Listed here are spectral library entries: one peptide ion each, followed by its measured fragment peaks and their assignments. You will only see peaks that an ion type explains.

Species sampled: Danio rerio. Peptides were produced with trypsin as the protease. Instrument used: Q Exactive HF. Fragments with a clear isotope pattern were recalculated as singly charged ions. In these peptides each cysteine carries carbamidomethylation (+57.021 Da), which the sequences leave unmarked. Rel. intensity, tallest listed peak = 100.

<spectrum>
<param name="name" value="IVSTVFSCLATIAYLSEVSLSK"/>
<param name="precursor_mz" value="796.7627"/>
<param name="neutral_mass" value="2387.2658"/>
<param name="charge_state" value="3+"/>
<MZ>185.166 187.144 201.124 213.160 215.139 217.081 229.119 234.145 347.229 383.229 434.260 482.299 500.308 533.330 647.379 662.373 749.407 862.486 1007.531 1025.552 1078.582 1079.558 1096.588 1161.595 1209.666 1310.716 1363.722 1381.753</MZ>
<I>51 9 18 36 7 6 7 19 12 15 29 9 11 18 7 13 92 64 10 100 8 6 89 41 18 17 5 5</I>
<annotation>"a2" "internal TI-CO" "internal TV" "b2" "internal TI" "internal SE" "internal EV" "y2" "y3" "b4-H2O" "y4" "b5-H2O" "b5" "y5" "b6" "y6" "y7" "y8" "b9" "y9" "y10-H2O" "y10-NH3" "y10" "b11-H2O" "y11" "y12" "b13" "y13"</annotation>
</spectrum>
Confidence: 99%

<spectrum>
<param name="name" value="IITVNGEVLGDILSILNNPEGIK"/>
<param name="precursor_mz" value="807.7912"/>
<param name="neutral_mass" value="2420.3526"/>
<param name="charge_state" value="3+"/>
<MZ>173.129 183.113 199.181 201.124 227.176 229.094 284.125 286.141 301.113 310.213 317.219 328.223 385.209 399.222 400.182 409.282 427.291 541.337 543.314 581.325 640.325 657.357 709.390 710.375 727.398 754.372 771.399 826.466 884.483 939.553 980.534 997.570 1084.602 1093.589 1111.601 1197.685 1224.687 1482.804</MZ>
<I>14 3 29 10 18 3 5 11 4 8 12 9 4 4 3 7 3 4 49 5 3 23 5 7 9 4 81 23 100 8 5 21 92 15 67 34 13 8</I>
<annotation>"internal TV-CO" "internal TV-H2O" "a2" "internal TV" "b2" "internal NN" "internal PEG" "internal GEV" "internal NGE" "b3-H2O" "y3" "b3" "internal VLGD" "internal GEVL" "internal VNGE" "b4-H2O" "b4" "b5" "y5" "b6-NH3" "y6-NH3" "y6" "b7-H2O" "b7-NH3" "b7" "y7-NH3" "y7" "b8" "y8" "b9" "y9-NH3" "y9" "y10" "b11-H2O" "b11" "y11" "b12" "y14"</annotation>
</spectrum>
Confidence: 99%